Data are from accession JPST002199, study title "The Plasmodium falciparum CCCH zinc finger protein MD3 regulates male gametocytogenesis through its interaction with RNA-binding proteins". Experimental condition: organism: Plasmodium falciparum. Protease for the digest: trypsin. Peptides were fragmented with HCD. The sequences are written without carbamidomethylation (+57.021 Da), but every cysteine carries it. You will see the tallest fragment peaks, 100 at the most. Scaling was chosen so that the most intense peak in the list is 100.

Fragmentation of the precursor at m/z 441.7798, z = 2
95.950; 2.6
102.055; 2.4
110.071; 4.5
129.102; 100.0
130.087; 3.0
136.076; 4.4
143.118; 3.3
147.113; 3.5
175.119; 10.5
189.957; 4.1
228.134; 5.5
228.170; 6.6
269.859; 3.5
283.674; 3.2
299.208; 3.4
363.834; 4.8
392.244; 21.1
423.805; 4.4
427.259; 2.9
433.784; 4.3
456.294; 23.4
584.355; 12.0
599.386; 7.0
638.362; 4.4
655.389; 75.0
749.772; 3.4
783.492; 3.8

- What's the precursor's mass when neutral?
  The m/z less the proton mass (1.00728), all multiplied by 2, is 881.545 Da.

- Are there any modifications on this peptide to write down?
  No, nothing to report.

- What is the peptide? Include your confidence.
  {"VKAQPALR": "almost certain, 99%"}

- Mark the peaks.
  175.119 = y1 | 228.170 = b2 | 299.208 = b3 | 392.244 = y7²⁺ | 427.259 = b4 | 456.294 = y4 | 584.355 = y5 | 638.362 = y6-NH3 | 655.389 = y6 | 783.492 = y7

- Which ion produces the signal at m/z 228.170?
  Identity of m/z 228.170: b2 - the first 2 residues (VK), charge 1+.

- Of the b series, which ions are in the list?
  b2, b3 and b4.

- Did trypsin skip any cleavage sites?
  No cut occurred after K2, so the count is 1.